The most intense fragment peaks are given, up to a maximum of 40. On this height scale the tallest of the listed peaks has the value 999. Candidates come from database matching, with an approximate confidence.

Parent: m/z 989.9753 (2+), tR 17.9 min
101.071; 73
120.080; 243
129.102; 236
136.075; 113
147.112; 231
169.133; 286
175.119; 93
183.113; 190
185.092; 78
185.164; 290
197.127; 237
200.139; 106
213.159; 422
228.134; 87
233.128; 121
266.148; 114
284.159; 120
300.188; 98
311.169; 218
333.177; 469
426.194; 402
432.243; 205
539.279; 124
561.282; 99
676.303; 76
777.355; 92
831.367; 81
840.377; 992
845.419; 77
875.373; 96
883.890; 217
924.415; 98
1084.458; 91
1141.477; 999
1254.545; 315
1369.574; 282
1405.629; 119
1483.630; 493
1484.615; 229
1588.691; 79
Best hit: VLSPVNDLGC[+57.0215]FTDEVGEK (high)
Matched intensity: 86%; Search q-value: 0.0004; Protein: Probable isoleucine--tRNA ligase, mitochondrial (mileS, Q54CE4); Protein's organism: Dictyostelium discoideum; Residues whose order the peaks leave open: V1-L2, P4-V5, G16-E17
Marked peaks:
  147.112 y1 +K
  333.177 y3 +GE
  432.243 y4 +V
  561.282 y5 +E
  676.303 y6 +D
  777.355 y7 +T
  924.415 y8 +F
  1084.458 y9 +C[+57.0215]
  1141.477 y10 +G
  1254.545 y11 +L
  1369.574 y12 +D
  1483.630 y13 +N
  840.377 y15(2+) +PV
  883.890 y16(2+) +S
  213.159 b2 +VL
  300.188 b3 +S
  129.102 y1-H2O
  831.367 y15-H2O(2+)
  875.373 y16-NH3(2+)
  185.164 a2
  169.133 int(PV-CO)
  185.092 int(SP)
  197.127 int(PV)
  266.148 int(SPV-H2O)
  284.159 int(SPV)
  311.169 int(PVN)
  426.194 int(PVND)
  539.279 int(PVNDL)
  120.080 F immonium

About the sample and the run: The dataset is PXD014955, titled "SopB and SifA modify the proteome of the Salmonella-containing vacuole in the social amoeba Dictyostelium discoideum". Organisms in this study: Dictyostelium discoideum and Salmonella enterica subsp. enterica serovar Typhimurium str. 14028S. Conditions of this sample: fraction: gel slice 3. The proteins were cleaved with trypsin. Fragmentation by HCD; spectra measured on Q Exactive.